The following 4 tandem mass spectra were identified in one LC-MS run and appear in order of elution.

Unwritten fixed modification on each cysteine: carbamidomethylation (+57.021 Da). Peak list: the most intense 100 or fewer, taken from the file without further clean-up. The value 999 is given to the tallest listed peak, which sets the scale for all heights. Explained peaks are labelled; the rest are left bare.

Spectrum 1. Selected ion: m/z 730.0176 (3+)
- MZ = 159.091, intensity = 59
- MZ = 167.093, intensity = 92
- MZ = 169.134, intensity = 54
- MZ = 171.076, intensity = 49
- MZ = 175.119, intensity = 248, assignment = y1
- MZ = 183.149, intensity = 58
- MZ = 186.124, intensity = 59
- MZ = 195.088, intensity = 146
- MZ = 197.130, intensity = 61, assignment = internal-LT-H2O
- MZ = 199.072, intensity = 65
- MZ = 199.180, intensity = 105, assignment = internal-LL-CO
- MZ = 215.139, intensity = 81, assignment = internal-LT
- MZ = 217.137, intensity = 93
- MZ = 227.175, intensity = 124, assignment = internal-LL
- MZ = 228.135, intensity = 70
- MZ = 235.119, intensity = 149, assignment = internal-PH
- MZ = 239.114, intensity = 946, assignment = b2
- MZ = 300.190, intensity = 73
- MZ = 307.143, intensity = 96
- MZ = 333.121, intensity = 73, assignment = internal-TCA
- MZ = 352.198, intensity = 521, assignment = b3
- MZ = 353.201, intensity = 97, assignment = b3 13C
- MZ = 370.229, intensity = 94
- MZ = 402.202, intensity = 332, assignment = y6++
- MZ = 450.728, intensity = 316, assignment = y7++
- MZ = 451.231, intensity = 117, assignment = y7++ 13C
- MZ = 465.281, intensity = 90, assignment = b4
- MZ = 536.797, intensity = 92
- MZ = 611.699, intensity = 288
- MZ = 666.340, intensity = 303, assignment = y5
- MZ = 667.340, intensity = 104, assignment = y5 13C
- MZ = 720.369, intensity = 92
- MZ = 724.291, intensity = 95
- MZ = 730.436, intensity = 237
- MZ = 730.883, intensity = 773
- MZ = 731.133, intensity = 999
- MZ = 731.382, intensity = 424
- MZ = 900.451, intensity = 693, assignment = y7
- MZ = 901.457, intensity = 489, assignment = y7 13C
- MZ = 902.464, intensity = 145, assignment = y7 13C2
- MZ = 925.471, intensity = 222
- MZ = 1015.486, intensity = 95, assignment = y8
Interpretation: THLLTCATGAFDPHCAFIR (very likely)
Calculated monoisotopic mass: 2187.0354 Da
Error: -2.0 ppm
Share of listed intensity explained: 55%
Bond coverage: 8 of 18

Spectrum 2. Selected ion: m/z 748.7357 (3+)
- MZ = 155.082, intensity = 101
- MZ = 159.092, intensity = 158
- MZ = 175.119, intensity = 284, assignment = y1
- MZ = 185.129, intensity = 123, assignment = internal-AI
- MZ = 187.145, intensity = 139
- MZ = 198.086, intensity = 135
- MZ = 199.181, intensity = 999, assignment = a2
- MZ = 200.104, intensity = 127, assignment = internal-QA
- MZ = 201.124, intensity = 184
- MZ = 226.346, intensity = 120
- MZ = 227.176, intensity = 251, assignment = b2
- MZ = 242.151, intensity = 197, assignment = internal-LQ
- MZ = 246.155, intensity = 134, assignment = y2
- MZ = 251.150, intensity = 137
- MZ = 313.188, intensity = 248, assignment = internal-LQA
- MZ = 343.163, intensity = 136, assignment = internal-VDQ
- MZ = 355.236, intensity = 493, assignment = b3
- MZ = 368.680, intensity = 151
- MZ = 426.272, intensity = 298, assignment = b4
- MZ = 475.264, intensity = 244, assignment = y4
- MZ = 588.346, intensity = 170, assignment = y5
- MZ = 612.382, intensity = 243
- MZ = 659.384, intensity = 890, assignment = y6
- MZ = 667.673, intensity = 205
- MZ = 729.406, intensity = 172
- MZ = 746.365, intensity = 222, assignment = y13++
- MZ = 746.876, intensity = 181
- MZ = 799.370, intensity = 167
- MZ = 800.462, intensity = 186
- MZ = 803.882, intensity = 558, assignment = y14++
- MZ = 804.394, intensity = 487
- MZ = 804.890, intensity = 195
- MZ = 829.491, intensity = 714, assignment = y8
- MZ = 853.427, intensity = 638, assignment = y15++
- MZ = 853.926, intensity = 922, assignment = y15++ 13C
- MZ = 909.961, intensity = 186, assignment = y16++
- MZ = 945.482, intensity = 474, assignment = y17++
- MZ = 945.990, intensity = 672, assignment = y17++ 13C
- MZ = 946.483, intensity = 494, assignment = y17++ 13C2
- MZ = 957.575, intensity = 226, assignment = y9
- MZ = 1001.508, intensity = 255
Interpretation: LLQAIVDQCMDKGIALTQAR (near certain)
Calculated monoisotopic mass: 2243.1766 Da
Error: +3.9 ppm
Share of listed intensity explained: 75%
Bond coverage: 13 of 19

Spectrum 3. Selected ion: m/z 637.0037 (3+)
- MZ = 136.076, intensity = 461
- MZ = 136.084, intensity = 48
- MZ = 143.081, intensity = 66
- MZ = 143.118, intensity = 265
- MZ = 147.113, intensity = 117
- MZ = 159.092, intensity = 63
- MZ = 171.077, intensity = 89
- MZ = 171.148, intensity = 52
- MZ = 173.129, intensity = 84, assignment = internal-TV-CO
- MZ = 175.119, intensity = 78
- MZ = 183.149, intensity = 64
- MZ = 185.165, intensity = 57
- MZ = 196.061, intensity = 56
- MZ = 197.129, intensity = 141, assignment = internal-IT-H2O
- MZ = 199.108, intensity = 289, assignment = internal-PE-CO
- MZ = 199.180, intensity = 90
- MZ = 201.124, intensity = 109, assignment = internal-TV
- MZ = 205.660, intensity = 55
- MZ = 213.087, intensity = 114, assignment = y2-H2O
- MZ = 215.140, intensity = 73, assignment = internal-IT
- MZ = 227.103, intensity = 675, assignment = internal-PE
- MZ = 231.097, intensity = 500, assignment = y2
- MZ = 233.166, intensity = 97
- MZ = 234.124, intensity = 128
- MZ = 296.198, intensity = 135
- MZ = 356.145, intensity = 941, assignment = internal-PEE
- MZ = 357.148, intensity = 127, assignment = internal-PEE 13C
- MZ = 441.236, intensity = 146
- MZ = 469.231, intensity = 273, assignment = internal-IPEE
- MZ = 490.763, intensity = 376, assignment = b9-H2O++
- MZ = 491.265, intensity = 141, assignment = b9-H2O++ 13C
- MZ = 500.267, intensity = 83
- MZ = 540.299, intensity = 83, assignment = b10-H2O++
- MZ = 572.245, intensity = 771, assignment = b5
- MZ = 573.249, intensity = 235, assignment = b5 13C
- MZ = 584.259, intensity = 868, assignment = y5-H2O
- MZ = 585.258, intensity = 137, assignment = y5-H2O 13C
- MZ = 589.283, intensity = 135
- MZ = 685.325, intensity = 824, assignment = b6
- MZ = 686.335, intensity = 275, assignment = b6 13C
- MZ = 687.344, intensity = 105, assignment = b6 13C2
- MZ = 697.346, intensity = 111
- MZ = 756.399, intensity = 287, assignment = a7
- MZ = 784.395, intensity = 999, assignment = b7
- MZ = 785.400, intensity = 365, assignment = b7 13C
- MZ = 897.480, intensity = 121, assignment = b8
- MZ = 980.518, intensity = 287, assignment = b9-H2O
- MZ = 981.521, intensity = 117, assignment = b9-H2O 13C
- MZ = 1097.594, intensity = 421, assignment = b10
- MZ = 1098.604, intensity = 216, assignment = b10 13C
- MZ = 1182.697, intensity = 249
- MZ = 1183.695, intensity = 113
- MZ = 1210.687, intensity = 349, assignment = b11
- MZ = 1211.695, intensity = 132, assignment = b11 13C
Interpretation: RGNEDIVITVIPEEIDP (very likely)
Calculated monoisotopic mass: 1907.9840 Da
Error: +2.7 ppm
Share of listed intensity explained: 79%
Bond coverage: 7 of 16

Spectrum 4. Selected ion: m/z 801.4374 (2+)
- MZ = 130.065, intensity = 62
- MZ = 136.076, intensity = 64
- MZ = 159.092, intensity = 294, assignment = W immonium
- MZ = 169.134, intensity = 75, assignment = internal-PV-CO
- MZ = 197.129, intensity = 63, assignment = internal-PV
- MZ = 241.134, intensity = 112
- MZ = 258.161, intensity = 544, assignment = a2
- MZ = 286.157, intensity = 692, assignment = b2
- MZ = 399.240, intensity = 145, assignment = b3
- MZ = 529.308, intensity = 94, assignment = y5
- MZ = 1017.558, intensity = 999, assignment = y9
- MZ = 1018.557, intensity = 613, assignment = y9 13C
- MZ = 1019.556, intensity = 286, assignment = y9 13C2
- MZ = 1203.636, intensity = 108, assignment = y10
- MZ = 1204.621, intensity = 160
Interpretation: WVLWPMLFPVASR (very likely)
Calculated monoisotopic mass: 1600.8588 Da
Error: +0.9 ppm
Share of listed intensity explained: 91%
Bond coverage: 4 of 12

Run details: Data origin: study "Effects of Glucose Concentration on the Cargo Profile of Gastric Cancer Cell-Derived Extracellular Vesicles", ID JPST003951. Organism of origin: Mus musculus. Protein digestion was performed with trypsin. Acquisition instrument: Q Exactive.